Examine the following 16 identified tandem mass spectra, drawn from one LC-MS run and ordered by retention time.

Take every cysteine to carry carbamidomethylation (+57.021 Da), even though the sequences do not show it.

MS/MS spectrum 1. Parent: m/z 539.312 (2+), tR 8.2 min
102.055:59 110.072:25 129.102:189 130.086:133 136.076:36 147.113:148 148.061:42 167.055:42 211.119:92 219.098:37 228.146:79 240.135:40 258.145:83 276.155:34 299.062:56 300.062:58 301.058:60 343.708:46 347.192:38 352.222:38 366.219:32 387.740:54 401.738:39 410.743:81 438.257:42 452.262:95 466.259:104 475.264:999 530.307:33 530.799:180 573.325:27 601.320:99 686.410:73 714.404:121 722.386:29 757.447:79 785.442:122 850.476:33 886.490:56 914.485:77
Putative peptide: ARARYLAEK
Certainty: 99%
Monoisotopic mass: 1076.6091 Da
Explained intensity: 48%
Protein: Elongation factor 2 (Eef2, P58252)
Neutral mass: 1076.609 Da
Peak annotations:
129.102 y_1-H2O
530.799 parent-NH3 2+
147.113 y_1
130.086 y_1-NH3
785.442 b_7-NH3
714.404 b_6-NH3
466.259 b_8 2+
601.320 b_5-NH3
211.119 b_2-NH3
258.145 y_2-H2O
228.146 b_2
914.485 b_8-NH3
102.055 imm. E
438.257 b_4-NH3
401.738 b_7 2+
347.192 y_3
136.076 imm. Y
276.155 y_2
530.307 parent-H2O 2+
850.476 y_7
366.219 b_6 2+

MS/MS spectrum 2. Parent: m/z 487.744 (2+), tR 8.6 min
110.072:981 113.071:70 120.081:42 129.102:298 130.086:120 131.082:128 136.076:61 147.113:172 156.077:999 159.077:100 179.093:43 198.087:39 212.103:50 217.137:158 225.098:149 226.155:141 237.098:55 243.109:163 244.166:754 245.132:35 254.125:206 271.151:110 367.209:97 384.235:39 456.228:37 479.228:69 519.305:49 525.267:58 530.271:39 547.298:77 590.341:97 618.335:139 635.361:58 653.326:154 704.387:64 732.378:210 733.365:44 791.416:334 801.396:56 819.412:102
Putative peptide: NRLYANSH
Certainty: 99%
Monoisotopic mass: 973.4730 Da
Explained intensity: 61%
Protein: Eukaryotic translation elongation factor 1 epsilon-1 (Eef1e1, Q9D1M4)
Neutral mass: 973.473 Da
Peak annotations:
156.077 y_1
110.072 imm. H
791.416 a_7
732.378 b_6
254.125 b_2-NH3
243.109 y_2
225.098 y_2-H2O
618.335 b_5
271.151 b_2
819.412 b_7
367.209 b_3-NH3
590.341 a_5
547.298 b_4
479.228 parent-NH3 2+
704.387 a_6
136.076 imm. Y
801.396 b_7-H2O
519.305 a_4
384.235 b_3
530.271 b_4-NH3

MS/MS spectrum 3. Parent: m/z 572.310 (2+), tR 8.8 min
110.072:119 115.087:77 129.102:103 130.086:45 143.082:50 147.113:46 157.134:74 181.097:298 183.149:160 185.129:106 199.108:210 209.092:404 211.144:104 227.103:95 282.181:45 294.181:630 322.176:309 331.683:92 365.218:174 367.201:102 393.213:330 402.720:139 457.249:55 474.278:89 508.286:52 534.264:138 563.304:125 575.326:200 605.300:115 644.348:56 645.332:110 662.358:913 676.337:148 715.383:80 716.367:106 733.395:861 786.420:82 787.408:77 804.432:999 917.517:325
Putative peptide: EPIAASTNRGK
Certainty: 99%
Monoisotopic mass: 1142.6044 Da
Explained intensity: 80%
Protein: Spectrin alpha chain, non-erythrocytic 1 (Sptan1, P16546)
Neutral mass: 1142.605 Da
Peak annotations:
804.432 y_8
662.358 y_6
733.395 y_7
209.092 b_2-H2O
393.213 b_4-H2O
917.517 y_9
322.176 b_3-H2O
199.108 a_2
575.326 y_5
183.149 int. PI-CO
402.720 y_8 2+
563.304 parent-H2O 2+
645.332 y_6-NH3
716.367 y_7-NH3
185.129 int. IA
211.144 int. PI
129.102 y_1-H2O
367.201 y_7 2+
227.103 b_2
331.683 y_6 2+
474.278 y_4
786.420 y_8-H2O
715.383 y_7-H2O
115.087 int. AA-CO
787.408 y_8-NH3
157.134 int. IA-CO
644.348 y_6-H2O
457.249 y_4-NH3
143.082 int. AA
147.113 y_1
130.086 y_1-NH3
282.181 int. PIA

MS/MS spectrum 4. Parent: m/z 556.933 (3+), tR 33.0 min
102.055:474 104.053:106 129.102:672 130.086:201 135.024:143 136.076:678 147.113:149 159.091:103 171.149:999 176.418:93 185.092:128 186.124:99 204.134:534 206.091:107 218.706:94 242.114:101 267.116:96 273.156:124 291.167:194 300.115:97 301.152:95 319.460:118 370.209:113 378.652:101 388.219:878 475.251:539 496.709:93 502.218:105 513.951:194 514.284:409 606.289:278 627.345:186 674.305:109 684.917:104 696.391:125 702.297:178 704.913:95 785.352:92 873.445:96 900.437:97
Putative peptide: VVCRANAEYMSPSGK
Certainty: 99%
Monoisotopic mass: 1667.7760 Da
Explained intensity: 70%
Protein: Metaxin-2 (Mtx2, O88441)
Neutral mass: 1667.777 Da
Peak annotations:
171.149 a_2
388.219 y_4
136.076 imm. Y
129.102 y_1-H2O
475.251 y_5
204.134 y_2
102.055 imm. E
606.289 y_6
130.086 y_1-NH3
291.167 y_3
147.113 y_1
185.092 int. SP
273.156 y_3-H2O
370.209 y_4-H2O
104.053 imm. M
502.218 int. CRAN
242.114 int. PSG
186.124 y_2-H2O
900.437 b_8

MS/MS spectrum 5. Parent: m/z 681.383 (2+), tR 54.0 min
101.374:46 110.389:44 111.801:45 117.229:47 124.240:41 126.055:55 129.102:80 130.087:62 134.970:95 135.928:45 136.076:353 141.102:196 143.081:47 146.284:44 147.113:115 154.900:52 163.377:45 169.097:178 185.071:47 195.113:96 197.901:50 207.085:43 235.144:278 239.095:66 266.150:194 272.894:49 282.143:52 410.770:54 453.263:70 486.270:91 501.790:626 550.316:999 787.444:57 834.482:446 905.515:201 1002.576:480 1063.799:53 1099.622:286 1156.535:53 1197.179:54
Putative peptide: YVPPAPGRYTIK
Certainty: 90%
Monoisotopic mass: 1360.7503 Da
Explained intensity: 79%
Protein: Filamin-B (Flnb, Q80X90)
Neutral mass: 1360.751 Da
Peak annotations:
550.316 y_10 2+
501.790 y_9 2+
1002.576 y_9
834.482 y_7
136.076 imm. Y
1099.622 y_10
235.144 a_2
905.515 y_8
141.102 int. PA-CO
266.150 int. PPA
169.097 int. PA
147.113 y_1
195.113 int. PP
129.102 y_1-H2O
453.263 y_8 2+
130.087 y_1-NH3

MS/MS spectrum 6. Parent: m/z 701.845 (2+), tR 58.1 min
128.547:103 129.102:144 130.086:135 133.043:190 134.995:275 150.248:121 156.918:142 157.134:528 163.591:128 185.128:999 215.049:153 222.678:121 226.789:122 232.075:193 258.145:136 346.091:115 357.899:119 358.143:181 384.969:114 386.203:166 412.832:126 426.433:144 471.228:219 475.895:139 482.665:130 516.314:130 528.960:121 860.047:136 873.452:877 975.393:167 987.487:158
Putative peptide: LAACNPMELQQK
Certainty: 90%
Monoisotopic mass: 1401.6745 Da
Explained intensity: 62%
Protein: Polypeptide N-acetylgalactosaminyltransferase 5 (Galnt5, Q8C102)
Neutral mass: 1401.675 Da
Peak annotations:
185.128 b_2
873.452 y_7
157.134 a_2
471.228 int. PMEL
232.075 int. AC
133.043 imm. C(cam)
358.143 int. PME
386.203 y_3-NH3
987.487 y_8
129.102 y_1-H2O
258.145 y_2-NH3
130.086 y_1-NH3
516.314 y_4

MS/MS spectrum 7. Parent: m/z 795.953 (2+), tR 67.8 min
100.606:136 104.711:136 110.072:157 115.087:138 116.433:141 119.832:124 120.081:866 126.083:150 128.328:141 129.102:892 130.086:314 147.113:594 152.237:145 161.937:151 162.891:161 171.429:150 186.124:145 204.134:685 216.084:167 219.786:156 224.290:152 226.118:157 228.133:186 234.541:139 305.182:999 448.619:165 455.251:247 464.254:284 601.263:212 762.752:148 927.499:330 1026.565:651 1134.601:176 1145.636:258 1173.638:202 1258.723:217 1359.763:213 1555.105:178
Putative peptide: NIARVSGGTAVFITGK
Certainty: 90%
Monoisotopic mass: 1589.8889 Da
Explained intensity: 64%
Protein: von Willebrand factor A domain-containing protein 5A (Vwa5a, Q99KC8)
Neutral mass: 1589.891 Da
Peak annotations:
305.182 y_3
129.102 y_1-H2O
120.081 imm. F
204.134 y_2
1026.565 b_11
147.113 y_1
927.499 b_10
130.086 y_1-NH3
464.254 b_10 2+
1145.636 a_12
455.251 b_10-H2O 2+
1173.638 b_12
228.133 b_2
186.124 y_2-H2O

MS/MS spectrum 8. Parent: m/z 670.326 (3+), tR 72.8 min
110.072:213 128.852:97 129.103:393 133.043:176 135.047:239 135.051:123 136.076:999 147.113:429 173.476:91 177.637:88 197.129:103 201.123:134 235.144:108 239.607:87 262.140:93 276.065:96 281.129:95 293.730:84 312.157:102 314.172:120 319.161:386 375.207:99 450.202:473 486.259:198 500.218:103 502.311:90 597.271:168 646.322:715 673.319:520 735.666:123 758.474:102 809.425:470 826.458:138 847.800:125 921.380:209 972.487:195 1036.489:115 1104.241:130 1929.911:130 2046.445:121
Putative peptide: QQNSRLVYVCDPVMGDK
Certainty: 90%
Monoisotopic mass: 2007.9506 Da
Explained intensity: 70%
Protein: Pyridoxal kinase (Pdxk, Q8K183)
Neutral mass: 2007.956 Da
Peak annotations:
136.076 imm. Y
646.322 y_6
673.319 b_11-H2O 2+
450.202 y_4
809.425 b_7-NH3
147.113 y_1
129.103 y_1-H2O
319.161 y_3
921.380 y_8
486.259 b_8-H2O 2+
972.487 b_8-NH3
133.043 imm. C(cam)
597.271 b_5-NH3
826.458 b_7
500.218 int. PVMGD
197.129 int. PV
312.157 int. DPV
276.065 int. CD
262.140 y_2

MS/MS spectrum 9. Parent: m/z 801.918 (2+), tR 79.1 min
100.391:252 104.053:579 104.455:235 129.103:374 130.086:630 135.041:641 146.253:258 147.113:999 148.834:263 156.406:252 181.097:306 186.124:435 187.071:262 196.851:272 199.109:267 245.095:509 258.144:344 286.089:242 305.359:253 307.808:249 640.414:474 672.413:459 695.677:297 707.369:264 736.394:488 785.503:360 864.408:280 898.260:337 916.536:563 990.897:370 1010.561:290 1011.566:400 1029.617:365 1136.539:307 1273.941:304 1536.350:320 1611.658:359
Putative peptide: MPACNIMLLGAQRK
Certainty: 90%
Monoisotopic mass: 1601.8204 Da
Explained intensity: 35%
Protein: U4/U6 small nuclear ribonucleoprotein Prp31 (Prpf31, Q8CCF0)
Neutral mass: 1601.821 Da
Peak annotations:
147.113 y_1
130.086 y_1-NH3
104.053 imm. M
916.536 y_8
736.394 y_13 2+
672.413 y_6
129.103 y_1-H2O
1029.617 y_9
785.503 y_7

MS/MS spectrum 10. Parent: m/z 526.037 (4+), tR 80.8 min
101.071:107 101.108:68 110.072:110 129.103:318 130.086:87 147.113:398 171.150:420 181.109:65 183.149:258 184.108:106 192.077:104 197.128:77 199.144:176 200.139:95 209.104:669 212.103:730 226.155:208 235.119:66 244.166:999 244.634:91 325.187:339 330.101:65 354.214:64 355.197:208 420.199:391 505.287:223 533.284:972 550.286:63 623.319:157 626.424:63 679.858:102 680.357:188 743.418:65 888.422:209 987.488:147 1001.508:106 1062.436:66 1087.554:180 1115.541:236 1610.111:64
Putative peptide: AHPNLPILIRECSEVQPK
Certainty: 90%
Monoisotopic mass: 2100.1150 Da
Explained intensity: 71%
Protein: NADH dehydrogenase [ubiquinone] 1 alpha subcomplex subunit 2 (Ndufa2, Q9CQ75)
Neutral mass: 2100.119 Da
Peak annotations:
244.166 y_2
533.284 b_5
212.103 int. PN
209.104 b_2
147.113 y_1
420.199 b_4
325.187 int. PNL
129.103 y_1-H2O
505.287 a_5
226.155 y_2-H2O
355.197 y_3-NH3
623.319 y_10 2+
110.072 imm. H
101.071 imm. Q
184.108 int. PN-CO
679.858 y_11 2+
130.086 y_1-NH3
101.108 imm. K
235.119 int. HP
743.418 b_7
181.109 a_2
354.214 y_3-H2O

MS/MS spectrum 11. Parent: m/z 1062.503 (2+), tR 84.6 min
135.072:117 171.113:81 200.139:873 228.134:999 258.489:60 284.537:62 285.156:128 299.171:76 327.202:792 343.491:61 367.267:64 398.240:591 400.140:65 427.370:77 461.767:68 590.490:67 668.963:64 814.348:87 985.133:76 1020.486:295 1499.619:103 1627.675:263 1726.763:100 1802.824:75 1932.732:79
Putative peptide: NIVAVGAGFCDGLRCGDNTK
Certainty: 90%
Monoisotopic mass: 2122.9888 Da
Explained intensity: 82%
Protein: Glycerol-3-phosphate dehydrogenase 1-like protein (Gpd1l, Q3ULJ0)
Neutral mass: 2122.991 Da
Peak annotations:
228.134 b_2
200.139 a_2
327.202 b_3
398.240 b_4
1020.486 y_9
1627.675 y_15
285.156 int. VGAG
1499.619 y_13
1726.763 y_16
814.348 y_15 2+
171.113 int. VA
299.171 int. AVGA

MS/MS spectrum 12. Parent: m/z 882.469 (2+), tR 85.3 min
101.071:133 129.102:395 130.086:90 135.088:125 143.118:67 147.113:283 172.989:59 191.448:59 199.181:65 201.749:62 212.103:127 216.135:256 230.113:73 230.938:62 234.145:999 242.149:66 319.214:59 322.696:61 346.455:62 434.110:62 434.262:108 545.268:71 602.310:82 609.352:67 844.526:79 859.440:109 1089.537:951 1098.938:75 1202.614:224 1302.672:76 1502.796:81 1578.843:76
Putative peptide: GLQERFQTEIQTVSK
Certainty: 90%
Monoisotopic mass: 1762.9214 Da
Explained intensity: 77%
Protein: Aspartate--tRNA ligase, cytoplasmic (Dars1, Q922B2)
Neutral mass: 1762.923 Da
Peak annotations:
234.145 y_2
1089.537 b_9
129.102 y_1-H2O
147.113 y_1
216.135 y_2-H2O
1202.614 b_10
101.071 imm. Q
212.103 int. QT-H2O
859.440 b_7
434.262 y_4
130.086 y_1-NH3
230.113 int. QT
545.268 b_9 2+
143.118 a_2
242.149 int. LQ

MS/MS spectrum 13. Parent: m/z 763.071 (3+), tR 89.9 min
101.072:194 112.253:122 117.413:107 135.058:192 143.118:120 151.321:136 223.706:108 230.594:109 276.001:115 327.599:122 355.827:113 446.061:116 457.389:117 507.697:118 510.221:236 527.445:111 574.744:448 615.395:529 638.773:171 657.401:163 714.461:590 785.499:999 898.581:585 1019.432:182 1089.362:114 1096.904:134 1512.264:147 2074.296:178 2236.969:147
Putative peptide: CNARWTTEEQLLAVQAIRK
Certainty: 90%
Monoisotopic mass: 2286.1903 Da
Explained intensity: 60%
Protein: REST corepressor 1 (Rcor1, Q8CFE3)
Neutral mass: 2286.191 Da
Peak annotations:
785.499 y_7
714.461 y_6
898.581 y_8
615.395 y_5
574.744 b_9 2+
510.221 b_8 2+
101.072 imm. Q
1019.432 b_8
638.773 b_10 2+

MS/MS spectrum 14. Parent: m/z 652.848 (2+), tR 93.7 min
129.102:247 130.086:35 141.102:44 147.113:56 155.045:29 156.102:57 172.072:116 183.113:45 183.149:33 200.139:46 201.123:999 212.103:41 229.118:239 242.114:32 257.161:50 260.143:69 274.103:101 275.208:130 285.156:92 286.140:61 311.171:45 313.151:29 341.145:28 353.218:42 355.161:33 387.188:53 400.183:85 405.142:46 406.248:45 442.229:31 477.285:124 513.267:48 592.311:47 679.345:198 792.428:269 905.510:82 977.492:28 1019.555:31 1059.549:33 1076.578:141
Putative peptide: DIGNIISDAMKK
Certainty: 99%
Monoisotopic mass: 1303.6806 Da
Explained intensity: 85%
Protein: 60 kDa heat shock protein, mitochondrial (Hspd1, P63038)
Neutral mass: 1303.681 Da
Peak annotations:
201.123 a_2
792.428 y_7
129.102 y_1-H2O
229.118 b_2
679.345 y_6
1076.578 y_10
275.208 y_2
477.285 y_4
172.072 int. GN
274.103 int. SDA
285.156 int. IGN
400.183 b_4
905.510 y_8
260.143 int. MK
286.140 b_3
147.113 y_1
387.188 int. ISDA
513.267 b_5
592.311 y_5
405.142 int. SDAM
406.248 y_3
130.086 y_1-NH3
1059.549 y_10-NH3
1019.555 y_9

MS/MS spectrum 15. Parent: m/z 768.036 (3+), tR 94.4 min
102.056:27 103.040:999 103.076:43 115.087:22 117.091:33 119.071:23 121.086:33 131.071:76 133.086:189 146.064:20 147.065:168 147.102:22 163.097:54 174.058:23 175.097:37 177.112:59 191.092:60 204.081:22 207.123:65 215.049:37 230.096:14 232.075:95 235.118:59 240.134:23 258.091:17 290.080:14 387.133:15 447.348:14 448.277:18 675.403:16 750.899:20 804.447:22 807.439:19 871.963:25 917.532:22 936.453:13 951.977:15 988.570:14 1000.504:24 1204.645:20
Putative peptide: (+42.01)-MEPCELQNELVSAEGRNRK
Certainty: 90%
Monoisotopic mass: 2301.0842 Da
Explained intensity: 7%
Protein: Guanine nucleotide exchange factor MSS4 (Rabif, Q91X96)
Neutral mass: 2301.086 Da
Peak annotations:
102.056 imm. E
871.963 y_15 2+
1000.504 y_17 2+
174.058 b_1
750.899 y_13 2+
146.064 a_1
807.439 y_14 2+
951.977 y_16 2+
Probably mixed in: ACVDTALENLSTLK (2+, m/z 767.89): b_2 232.075, y_4 448.277, y_6 675.403, y_7 804.447, y_8 917.532, y_9 988.570, y_11 1204.645

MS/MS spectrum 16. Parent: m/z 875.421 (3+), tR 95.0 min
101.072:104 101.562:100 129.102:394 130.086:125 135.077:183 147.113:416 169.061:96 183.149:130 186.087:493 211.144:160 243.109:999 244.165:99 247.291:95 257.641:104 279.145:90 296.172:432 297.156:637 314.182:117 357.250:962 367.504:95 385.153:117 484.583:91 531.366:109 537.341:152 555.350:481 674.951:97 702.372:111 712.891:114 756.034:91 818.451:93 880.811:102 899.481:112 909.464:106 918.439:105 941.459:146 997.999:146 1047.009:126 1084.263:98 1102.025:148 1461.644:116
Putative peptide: ANGVQCLACYM(+15.99)EAGRVCIPTPLK
Certainty: 90%
Monoisotopic mass: 2623.2379 Da
Explained intensity: 57%
Protein: UPAR/Ly6 domain-containing protein (1810065E05Rik, Q9D8K1)
Neutral mass: 2623.241 Da
Peak annotations:
243.109 b_3
357.250 y_3
186.087 b_2
555.350 y_5
147.113 y_1
129.102 y_1-H2O
211.144 int. IP
537.341 y_5-H2O
997.999 y_17 2+
941.459 y_16 2+
183.149 int. IP-CO
130.086 y_1-NH3
101.072 imm. Q
169.061 b_2-NH3

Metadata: The sample was obtained from Mus musculus. Recorded for this sample: fraction: SAX fraction pH 11. The peptides come from proteins digested with trypsin. These are HCD spectra.